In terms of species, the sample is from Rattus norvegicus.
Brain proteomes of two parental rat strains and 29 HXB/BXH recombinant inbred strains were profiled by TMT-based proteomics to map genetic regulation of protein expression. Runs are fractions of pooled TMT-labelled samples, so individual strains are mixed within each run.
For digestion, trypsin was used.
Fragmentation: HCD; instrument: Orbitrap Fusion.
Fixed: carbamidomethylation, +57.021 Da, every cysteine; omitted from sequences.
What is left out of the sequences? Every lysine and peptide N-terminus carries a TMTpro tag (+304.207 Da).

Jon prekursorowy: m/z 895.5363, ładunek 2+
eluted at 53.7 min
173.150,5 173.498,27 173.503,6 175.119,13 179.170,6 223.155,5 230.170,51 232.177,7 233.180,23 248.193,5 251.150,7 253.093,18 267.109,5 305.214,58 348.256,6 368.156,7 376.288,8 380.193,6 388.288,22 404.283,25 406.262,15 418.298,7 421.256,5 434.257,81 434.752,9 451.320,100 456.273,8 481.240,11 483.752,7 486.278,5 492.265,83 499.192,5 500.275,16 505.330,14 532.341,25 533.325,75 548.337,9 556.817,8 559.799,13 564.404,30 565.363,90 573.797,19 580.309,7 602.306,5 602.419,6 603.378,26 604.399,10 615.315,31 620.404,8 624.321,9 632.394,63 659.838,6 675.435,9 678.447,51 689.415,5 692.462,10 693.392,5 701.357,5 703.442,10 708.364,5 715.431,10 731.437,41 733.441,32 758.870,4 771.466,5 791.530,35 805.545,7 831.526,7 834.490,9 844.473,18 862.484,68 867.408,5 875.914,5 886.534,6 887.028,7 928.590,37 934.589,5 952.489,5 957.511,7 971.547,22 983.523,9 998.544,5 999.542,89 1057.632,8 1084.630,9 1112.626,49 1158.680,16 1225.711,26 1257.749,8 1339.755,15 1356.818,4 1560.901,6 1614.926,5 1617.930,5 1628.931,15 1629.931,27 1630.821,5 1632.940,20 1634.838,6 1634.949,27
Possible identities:
  EVVTEHLINK	high, 99%
PTMs: only the fixed ones; Source protein: Cullin-3 (Cul3, B5DF89); Location: 79-88; Taxon: Rattus norvegicus; Measured neutral mass: 1789.058 Da; Residues whose order the peaks leave open: none
Ions assigned:
y1 451.32
y2 565.36
y3 678.45
y4 791.53
y5 928.59
y6 1057.63
y7 1158.68
y8 1257.75
y9 1356.82
b1 434.26
b2 533.33
b3 632.39
b4 733.44
b5 862.48
b6 999.54
b6++ 500.28
b7 1112.63
b7++ 556.82
b8 1225.71
b9 1339.76
y2-NH3 548.34
b4-H2O 715.43
b5-H2O 844.47
a1 406.26
a2 505.33
a3 604.40
a5 834.49
a6 971.55
a7 1084.63
precursor-H2O++ 886.53
precursor-NH3++ 887.03
internal HL-CO 223.16
internal HL 251.15
internal EH 267.11
internal TEH 368.16
internal EHL 380.19
internal TEHL 481.24
tag ion 305.21
Apparently also in the isolation window: VQAQHDYTATDTDELQLK/3 at m/z 895.47, with b2 532.34, y2 564.40, b3 603.38, y3 692.46, b4 731.44, y4 805.55, y5 934.59, b6 983.52